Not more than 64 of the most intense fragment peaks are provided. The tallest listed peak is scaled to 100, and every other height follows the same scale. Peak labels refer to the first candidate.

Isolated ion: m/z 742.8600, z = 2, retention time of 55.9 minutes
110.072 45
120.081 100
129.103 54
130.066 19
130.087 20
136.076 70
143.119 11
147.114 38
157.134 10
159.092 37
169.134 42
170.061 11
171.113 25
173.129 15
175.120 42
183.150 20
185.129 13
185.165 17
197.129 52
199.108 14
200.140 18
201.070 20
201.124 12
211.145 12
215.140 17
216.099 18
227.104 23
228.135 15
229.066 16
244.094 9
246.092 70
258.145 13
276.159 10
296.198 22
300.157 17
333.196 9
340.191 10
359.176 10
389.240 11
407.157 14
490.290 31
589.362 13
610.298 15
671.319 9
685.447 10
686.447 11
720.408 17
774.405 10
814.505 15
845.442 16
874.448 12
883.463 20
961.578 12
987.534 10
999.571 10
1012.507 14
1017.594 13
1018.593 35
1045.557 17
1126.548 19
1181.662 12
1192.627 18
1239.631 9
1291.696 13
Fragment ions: b2 = 246.092; imm(Y) = 136.076; y1-H2O = 129.103; y1 = 147.114; y4 = 490.290; y7 = 883.463; y1-NH3 = 130.087; y9 = 1126.548; y6 = 720.408; b2-NH3 = 229.066; y8 = 1012.507; internal NEY = 407.157; y5 = 589.362; y2-H2O = 258.145; y3 = 389.240; b3 = 359.176; y2 = 276.159; y10 = 1239.631
Putative peptide: MNLNEYMVTLEK
Certainty: secure, 99%
Mods: none | Molecular formula: C64H105N15O21S2 | Theoretical neutral mass: 1483.7051 Da | Precursor mass error: +0.2 ppm | Precursor neutral mass: 1483.705 Da | Stretches of unproven order: M1-N2

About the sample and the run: Proteins were cut into peptides with trypsin. Fragmentation was carried out by HCD.